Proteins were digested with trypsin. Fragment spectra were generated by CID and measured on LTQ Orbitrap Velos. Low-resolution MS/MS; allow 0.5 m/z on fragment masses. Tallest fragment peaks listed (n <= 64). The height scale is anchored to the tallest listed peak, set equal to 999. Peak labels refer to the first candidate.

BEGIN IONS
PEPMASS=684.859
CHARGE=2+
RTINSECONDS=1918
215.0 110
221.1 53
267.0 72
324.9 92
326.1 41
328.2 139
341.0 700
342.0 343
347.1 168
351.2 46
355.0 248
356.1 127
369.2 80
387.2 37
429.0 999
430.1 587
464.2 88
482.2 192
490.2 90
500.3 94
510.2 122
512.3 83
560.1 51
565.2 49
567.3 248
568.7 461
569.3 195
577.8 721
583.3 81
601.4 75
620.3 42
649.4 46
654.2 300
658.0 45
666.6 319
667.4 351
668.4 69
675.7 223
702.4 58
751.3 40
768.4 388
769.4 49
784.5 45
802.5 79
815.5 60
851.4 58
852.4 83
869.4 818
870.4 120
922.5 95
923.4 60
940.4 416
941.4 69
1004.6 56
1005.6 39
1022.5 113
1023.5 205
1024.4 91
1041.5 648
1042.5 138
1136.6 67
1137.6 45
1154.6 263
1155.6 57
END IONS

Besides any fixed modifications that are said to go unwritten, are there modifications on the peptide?
No reportable modification.

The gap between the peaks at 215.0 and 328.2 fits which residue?
The gap comes to 113.2. The residue that fits is leucine or isoleucine (L/I), residue mass 113.1.

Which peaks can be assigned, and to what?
[(347.1, "y3"), (510.2, "y4"), (567.3, "y5"), (654.2, "y6"), (768.4, "y7"), (869.4, "y8"), (940.4, "y9"), (1041.5, "y10"), (1154.6, "y11"), (577.8, "y11++"), (215.0, "b2"), (328.2, "b3"), (500.3, "b5"), (601.4, "b6"), (802.5, "b8"), (1022.5, "b10"), (751.3, "y7-NH3"), (851.4, "y8-H2O"), (852.4, "y8-NH3"), (922.5, "y9-H2O"), (1023.5, "y10-H2O"), (512.3, "y10-H2O++"), (1136.6, "y11-H2O"), (482.2, "b5-H2O"), (583.3, "b6-H2O"), (784.5, "b8-H2O"), (1004.6, "b10-H2O"), (675.7, "precursor-H2O++"), (769.4, "y7 isotope"), (870.4, "y8 isotope"), (941.4, "y9 isotope"), (1042.5, "y10 isotope"), (1137.6, "y11-H2O isotope"), (1155.6, "y11 isotope")]

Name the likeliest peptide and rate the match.
1) TIITATNSGYTAR (firm, 99%)